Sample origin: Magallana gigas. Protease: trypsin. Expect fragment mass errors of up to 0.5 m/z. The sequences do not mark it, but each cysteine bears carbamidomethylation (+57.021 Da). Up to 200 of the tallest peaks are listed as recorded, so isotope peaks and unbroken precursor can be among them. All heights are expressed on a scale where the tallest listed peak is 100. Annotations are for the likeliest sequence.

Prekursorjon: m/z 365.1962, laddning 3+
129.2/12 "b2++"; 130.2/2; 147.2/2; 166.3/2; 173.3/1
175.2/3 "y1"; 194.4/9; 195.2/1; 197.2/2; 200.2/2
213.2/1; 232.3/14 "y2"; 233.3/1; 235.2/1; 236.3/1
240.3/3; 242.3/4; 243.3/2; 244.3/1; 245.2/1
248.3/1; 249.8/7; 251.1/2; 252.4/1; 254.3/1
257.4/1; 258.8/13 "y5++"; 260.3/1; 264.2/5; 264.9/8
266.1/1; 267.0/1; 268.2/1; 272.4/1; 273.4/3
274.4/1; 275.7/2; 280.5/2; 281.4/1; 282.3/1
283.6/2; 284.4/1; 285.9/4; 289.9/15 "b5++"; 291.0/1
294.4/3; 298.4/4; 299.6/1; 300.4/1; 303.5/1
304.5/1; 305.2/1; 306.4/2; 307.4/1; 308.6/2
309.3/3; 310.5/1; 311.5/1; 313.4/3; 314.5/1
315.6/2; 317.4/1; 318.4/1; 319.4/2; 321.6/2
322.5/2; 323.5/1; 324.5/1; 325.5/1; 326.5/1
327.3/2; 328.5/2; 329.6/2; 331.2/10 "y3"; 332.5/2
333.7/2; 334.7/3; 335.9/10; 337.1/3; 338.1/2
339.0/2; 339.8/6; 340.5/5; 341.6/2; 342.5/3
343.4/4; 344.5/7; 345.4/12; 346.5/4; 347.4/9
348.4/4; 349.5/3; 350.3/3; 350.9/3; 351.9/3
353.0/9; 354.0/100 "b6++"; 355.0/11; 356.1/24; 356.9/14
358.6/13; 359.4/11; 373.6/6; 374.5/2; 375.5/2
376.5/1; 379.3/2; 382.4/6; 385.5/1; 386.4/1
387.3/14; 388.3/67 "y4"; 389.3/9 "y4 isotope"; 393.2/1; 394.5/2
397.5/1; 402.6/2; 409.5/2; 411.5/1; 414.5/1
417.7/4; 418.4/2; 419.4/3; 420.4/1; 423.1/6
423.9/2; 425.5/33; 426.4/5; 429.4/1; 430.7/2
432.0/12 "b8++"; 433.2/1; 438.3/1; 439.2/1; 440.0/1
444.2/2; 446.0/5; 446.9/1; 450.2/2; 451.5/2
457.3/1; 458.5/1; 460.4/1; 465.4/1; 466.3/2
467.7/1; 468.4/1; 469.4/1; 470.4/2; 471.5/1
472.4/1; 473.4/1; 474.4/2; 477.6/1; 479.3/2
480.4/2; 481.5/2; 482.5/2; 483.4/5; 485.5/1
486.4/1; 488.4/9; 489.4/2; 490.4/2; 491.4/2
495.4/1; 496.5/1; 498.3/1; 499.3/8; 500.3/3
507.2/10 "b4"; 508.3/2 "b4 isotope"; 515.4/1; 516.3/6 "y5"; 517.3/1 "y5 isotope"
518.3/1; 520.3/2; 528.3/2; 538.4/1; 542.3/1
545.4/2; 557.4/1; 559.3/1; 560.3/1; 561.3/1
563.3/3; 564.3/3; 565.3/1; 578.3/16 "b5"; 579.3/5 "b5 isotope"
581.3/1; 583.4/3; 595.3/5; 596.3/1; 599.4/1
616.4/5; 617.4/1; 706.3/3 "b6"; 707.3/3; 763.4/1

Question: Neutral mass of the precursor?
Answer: The expression (m/z − 1.00728) × 3 evaluates to 1092.567 Da.

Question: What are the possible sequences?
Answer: KQSYAQGVGR
Estimated confidence: 99%

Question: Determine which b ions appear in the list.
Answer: b2, b4, b5, b6 and b8.

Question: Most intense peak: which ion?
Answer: m/z 354.0 is labelled b6++, which refers to the first 6 residues (KQSYAQ), charge 2+.